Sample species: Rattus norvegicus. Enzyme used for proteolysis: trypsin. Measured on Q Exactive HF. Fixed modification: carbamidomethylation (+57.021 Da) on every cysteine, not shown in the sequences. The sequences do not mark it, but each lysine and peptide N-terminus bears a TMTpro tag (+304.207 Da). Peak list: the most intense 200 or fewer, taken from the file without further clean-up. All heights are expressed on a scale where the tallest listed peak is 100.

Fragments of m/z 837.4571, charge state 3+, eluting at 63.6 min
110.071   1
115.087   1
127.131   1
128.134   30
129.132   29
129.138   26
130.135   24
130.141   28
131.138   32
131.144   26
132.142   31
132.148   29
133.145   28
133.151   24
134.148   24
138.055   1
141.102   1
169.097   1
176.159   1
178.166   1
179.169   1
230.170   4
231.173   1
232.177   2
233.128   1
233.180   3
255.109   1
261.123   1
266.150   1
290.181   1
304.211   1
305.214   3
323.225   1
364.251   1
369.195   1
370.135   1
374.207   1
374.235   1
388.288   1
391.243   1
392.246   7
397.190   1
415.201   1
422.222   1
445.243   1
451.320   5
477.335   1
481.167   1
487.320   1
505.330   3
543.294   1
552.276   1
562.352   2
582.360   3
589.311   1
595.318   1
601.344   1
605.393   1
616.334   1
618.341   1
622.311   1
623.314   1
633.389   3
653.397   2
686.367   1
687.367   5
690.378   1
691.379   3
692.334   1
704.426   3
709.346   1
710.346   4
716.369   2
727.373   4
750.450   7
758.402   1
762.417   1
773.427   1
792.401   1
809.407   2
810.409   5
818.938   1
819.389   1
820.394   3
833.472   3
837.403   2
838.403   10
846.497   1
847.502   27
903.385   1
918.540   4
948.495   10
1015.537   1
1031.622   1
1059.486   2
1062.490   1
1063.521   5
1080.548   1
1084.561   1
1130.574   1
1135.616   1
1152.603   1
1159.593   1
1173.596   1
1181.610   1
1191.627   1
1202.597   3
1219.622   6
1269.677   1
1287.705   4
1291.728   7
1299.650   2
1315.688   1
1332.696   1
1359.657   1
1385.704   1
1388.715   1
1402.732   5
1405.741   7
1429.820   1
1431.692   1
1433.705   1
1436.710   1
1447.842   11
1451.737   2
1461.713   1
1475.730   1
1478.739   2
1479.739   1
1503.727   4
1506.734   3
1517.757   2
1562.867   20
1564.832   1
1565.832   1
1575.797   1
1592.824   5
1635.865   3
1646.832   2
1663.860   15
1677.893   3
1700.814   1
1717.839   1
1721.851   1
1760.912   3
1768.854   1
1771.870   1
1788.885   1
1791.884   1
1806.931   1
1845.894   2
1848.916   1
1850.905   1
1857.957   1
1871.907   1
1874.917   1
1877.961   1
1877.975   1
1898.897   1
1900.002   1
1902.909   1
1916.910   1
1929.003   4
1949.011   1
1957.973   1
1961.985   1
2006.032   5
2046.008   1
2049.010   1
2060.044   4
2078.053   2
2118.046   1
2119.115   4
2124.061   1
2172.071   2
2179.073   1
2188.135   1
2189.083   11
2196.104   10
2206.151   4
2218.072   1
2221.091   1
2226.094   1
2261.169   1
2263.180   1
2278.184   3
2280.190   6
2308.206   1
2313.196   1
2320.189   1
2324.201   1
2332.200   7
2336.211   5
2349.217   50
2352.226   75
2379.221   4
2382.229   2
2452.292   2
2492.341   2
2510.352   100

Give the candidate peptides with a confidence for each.
  SIGAAEDDRPYLAPPAMK (prob. 99%)

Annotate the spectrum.
127.131 is tag reporter | 128.134 is tag reporter | 129.132 is tag reporter | 129.138 is tag reporter | 130.135 is tag reporter | 130.141 is tag reporter | 131.138 is tag reporter | 131.144 is tag reporter | 132.142 is tag reporter | 132.148 is tag reporter | 133.145 is tag reporter | 133.151 is tag reporter | 134.148 is tag reporter | 266.150 is int APP | 305.214 is tag ion | 364.251 is a1 | 374.207 is int PYL | 392.246 is b1 | 397.190 is int PPAM | 445.243 is int PYLA | 451.320 is y1 | 477.335 is a2 | 487.320 is b2-H2O | 505.330 is b2 | 562.352 is b3 | 582.360 is y2 | 605.393 is a4 | 633.389 is b4 | 653.397 is y3 | 704.426 is b5 | 750.450 is y4 | 773.427 is y11-NH3++ | 833.472 is b6 | 847.502 is y5 | 918.540 is y6 | 948.495 is b7 | 1031.622 is y7 | 1063.521 is b8 | 1191.627 is a9 | 1202.597 is b9-NH3 | 1219.622 is b9 | 1291.728 is y9 | 1299.650 is b10-NH3 | 1447.842 is y10 | 1562.867 is y11 | 1564.832 is a12 | 1565.832 is a12 iso1 | 1575.797 is b12-NH3 | 1592.824 is b12 | 1635.865 is a13 | 1646.832 is b13-NH3 | 1663.860 is b13 | 1677.893 is y12 | 1760.912 is b14 | 1806.931 is y13 | 1857.957 is b15 | 1877.975 is y14 | 1929.003 is b16 | 1949.011 is y15 | 2006.032 is y16 | 2060.044 is b17 | 2119.115 is y17 | 2510.352 is precursor

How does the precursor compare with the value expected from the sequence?
That is an error of 0.0 ppm, since the calculated m/z is 837.4571.

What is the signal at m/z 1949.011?
The identity of the m/z 1949.011 peak is y15: the last 15 residues (AAEDDRPYLAPPAMK), charge 1+.

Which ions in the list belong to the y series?
y1, y2, y3, y4, y5, y6, y7, y9, y10, y11, y12, y13, y14, y15, y16 and y17.